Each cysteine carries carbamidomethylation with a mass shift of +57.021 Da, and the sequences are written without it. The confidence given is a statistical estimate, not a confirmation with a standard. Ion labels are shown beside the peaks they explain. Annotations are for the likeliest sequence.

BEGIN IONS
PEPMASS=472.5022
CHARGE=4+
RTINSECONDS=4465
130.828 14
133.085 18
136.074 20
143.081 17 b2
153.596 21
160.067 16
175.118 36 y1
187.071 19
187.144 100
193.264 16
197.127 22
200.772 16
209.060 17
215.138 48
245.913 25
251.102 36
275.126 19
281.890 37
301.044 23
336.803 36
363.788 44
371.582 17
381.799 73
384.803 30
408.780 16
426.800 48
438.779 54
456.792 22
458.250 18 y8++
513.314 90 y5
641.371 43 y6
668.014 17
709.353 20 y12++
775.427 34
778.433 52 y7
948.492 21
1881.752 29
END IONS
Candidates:
1. AATILEEIMHHQPALGR (90%)
Mods: none
Chemical formula: C82H135N25O24S
Intensity explained: 23%
Cleavages seen: 7 of 16
From protein: mannose-1-phosphate guanylyltransferase (cpsB, A0A0K2GG84)
Location: 256-272
Protein's organism: Nitrospira moscoviensis
Observed mass: 1885.980 Da
Stretches of unproven order: T3-L5, E6-M9, P13-G16

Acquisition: The sample is from Nitrospira moscoviensis. Digestion was done with trypsin. The instrument was Q Exactive.